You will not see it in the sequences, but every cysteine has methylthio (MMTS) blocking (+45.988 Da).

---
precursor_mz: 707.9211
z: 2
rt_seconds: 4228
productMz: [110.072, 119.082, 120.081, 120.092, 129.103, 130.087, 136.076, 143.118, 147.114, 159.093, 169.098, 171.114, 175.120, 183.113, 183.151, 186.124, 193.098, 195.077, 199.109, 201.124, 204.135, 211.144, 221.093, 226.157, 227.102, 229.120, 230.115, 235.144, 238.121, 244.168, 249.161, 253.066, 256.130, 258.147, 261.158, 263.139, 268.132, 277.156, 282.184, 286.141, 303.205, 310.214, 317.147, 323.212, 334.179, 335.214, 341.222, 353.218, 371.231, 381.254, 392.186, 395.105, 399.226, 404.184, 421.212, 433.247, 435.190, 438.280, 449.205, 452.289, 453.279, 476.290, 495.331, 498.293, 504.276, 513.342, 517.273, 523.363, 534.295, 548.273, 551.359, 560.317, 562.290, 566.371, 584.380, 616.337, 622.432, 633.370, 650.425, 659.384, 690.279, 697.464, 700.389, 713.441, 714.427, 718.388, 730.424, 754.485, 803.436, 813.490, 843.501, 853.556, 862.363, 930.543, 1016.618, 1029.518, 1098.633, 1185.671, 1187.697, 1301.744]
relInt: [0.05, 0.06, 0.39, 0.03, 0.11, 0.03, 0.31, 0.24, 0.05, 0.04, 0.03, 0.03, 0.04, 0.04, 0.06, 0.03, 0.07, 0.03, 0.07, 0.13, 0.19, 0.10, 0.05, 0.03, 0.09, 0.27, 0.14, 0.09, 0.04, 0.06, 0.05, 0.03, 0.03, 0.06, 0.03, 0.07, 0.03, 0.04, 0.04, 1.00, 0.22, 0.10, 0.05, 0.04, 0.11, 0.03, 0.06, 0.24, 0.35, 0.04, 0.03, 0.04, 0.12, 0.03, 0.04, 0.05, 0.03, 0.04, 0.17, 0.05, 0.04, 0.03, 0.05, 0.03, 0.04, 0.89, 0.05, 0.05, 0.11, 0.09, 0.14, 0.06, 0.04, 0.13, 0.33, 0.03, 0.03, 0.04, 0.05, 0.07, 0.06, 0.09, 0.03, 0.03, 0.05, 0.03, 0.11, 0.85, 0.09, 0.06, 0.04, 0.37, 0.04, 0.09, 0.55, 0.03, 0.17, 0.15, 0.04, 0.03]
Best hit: LDGIYVGIAPLVGK
Match probability: 0.99
Lower-ranked matches: nothing close
Chemical formula: C67H111N15O18; Calculated monoisotopic mass: 1413.8232 Da; Bonds covered: 12 of 13; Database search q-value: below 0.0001; From protein: Mitochondrial import receptor subunit TOM70 (TOM70, P07213); Position in protein: 498-511; Species: Saccharomyces cerevisiae; Precursor neutral mass: 1413.828 Da
Explained peaks: y1-H2O at 129.103; y1-NH3 at 130.087; immonium Y at 136.076; int(GI-CO) at 143.118; y1 at 147.114; int(AP) at 169.098; int(GI) at 171.114; int(PL-CO) at 183.151; y2-H2O at 186.124; a2 at 201.124; y2 at 204.135; int(PL) at 211.144; b2 at 229.120; int(YV-CO) at 235.144; int(IY-CO) at 249.161; a3 at 258.147; int(YV) at 263.139; b3-H2O at 268.132; int(IY) at 277.156; int(IAP) at 282.184; b3 at 286.141; y3 at 303.205; int(PLV) at 310.214; int(GIY) at 334.179; int(VGIA) at 341.222; a4 at 371.231; int(APLV) at 381.254; b4 at 399.226; int(GIYV) at 433.247; int(DGIY) at 449.205; y5 at 513.342; a5 at 534.295; b5 at 562.290; y6 at 584.380; y7 at 697.464; b7 at 718.388; y8 at 754.485; y9 at 853.556; y10 at 1016.618; y13 at 1301.744

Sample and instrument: Material from Saccharomyces cerevisiae was analysed. The sample: material: mitochondria; method: Orbitrap Exploris 480, DDA positive mode. Proteins were proteolysed with trypsin.